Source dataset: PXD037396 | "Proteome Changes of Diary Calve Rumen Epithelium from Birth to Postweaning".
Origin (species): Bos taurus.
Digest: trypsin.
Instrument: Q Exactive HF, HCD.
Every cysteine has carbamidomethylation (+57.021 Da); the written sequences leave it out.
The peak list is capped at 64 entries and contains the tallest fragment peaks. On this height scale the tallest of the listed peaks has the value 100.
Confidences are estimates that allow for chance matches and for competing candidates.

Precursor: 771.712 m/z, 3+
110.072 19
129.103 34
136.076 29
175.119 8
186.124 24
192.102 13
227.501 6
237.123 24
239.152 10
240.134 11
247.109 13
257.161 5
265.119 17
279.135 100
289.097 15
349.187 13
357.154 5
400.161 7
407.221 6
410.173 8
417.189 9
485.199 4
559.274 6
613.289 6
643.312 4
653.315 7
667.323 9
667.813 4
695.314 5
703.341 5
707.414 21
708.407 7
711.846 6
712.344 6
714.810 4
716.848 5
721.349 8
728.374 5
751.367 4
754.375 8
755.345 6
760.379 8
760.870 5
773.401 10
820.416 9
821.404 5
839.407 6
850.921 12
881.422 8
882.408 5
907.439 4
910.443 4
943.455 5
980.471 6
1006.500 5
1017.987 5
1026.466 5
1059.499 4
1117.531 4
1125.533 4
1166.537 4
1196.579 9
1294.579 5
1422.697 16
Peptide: YTYGKPMQGVAHVSVCQKPY
Assignment confidence: confident, 99%
Not ruled out: none found
Modifications: only the fixed ones
Monoisotopic mass: 2312.1082 Da
Bond coverage: 13 of 19
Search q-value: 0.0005
Cleavage: one end was not made by the enzyme
Order not shown by the fragments: Y1-T2, P6-G9, C16-Q17, P19-Y20
Fragment ions:
110.072 19 immonium H
129.103 34 unknown
136.076 29 immonium Y
175.119 8 unknown
186.124 24 internal-GK
192.102 13 unknown
227.501 6 unknown
237.123 24 a2
239.152 10 unknown
240.134 11 unknown
247.109 13 b2-H2O
257.161 5 internal-QK
265.119 17 b2
279.135 100 y2
289.097 15 internal-CQ
349.187 13 internal-YGK
357.154 5 internal-PMQ
400.161 7 unknown
407.221 6 y3
410.173 8 b3-H2O
417.189 9 internal-CQK
485.199 4 b4
559.274 6 y9++
613.289 6 b5
643.312 4 unknown
653.315 7 unknown
667.323 9 b12++
667.813 4 unknown
695.314 5 y5
703.341 5 unknown
707.414 21 unknown
708.407 7 unknown
711.846 6 unknown
712.344 6 unknown
714.810 4 unknown
716.848 5 b13++
721.349 8 unknown
728.374 5 unknown
751.367 4 b14-H2O++
754.375 8 unknown
755.345 6 unknown
760.379 8 b14++
760.870 5 unknown
773.401 10 unknown
820.416 9 unknown
821.404 5 unknown
839.407 6 unknown
850.921 12 y15++
881.422 8 y7
882.408 5 unknown
907.439 4 unknown
910.443 4 unknown
943.455 5 y17++
980.471 6 y8
1006.500 5 unknown
1017.987 5 b18++
1026.466 5 b9
1059.499 4 unknown
1117.531 4 y9
1125.533 4 b10
1166.537 4 unknown
1196.579 9 b11
1294.579 5 unknown
1422.697 16 unknown